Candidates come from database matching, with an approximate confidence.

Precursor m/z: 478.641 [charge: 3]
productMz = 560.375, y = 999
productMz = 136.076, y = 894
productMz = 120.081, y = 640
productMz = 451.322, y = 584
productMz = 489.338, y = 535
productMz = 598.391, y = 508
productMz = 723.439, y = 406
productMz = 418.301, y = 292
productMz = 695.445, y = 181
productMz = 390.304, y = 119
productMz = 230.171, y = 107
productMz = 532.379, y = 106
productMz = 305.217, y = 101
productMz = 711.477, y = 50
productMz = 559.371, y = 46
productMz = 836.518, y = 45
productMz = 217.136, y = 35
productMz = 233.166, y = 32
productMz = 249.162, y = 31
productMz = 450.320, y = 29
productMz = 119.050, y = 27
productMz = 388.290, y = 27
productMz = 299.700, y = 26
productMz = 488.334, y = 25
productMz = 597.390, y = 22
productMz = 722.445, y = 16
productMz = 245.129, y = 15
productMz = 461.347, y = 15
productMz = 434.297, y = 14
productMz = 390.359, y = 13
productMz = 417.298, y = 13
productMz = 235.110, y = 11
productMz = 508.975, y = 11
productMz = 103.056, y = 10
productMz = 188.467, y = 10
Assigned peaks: 451.322 y1+ +K(tmtpro), 598.391 y2+ +F, 299.700 y2++, 711.477 y3+ +L, 418.301 b1+ +(tmtpro)-I, 489.338 b2+ +A, 560.375 b3+ +A, 723.439 b4+ +Y, 836.518 b5+ +L, 434.297 y1-NH3+, 390.304 a1+, 461.347 a2+, 532.379 a3+, 695.445 a4+, 235.110 int(AY), 120.081 immonium F, 136.076 immonium Y, 305.217 cleaved tag
Putative peptide: (tmtpro)-IAAYLFK(tmtpro) 99%
PTMs: a TMTpro tag on the N-terminus and a TMTpro tag on K7 | Formula: C58[13C]14H114N10[15N]4O15 | Monoisotopic mass: 1432.8939 Da | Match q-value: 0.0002 | Order not fixed by the main ion series: none

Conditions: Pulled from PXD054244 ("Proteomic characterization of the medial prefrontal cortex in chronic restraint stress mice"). Material from Mus musculus was analysed. Conditions of this sample: material: medial prefrontal cortex. The proteins were cleaved with trypsin. Instrument of acquisition: Orbitrap Fusion Lumos.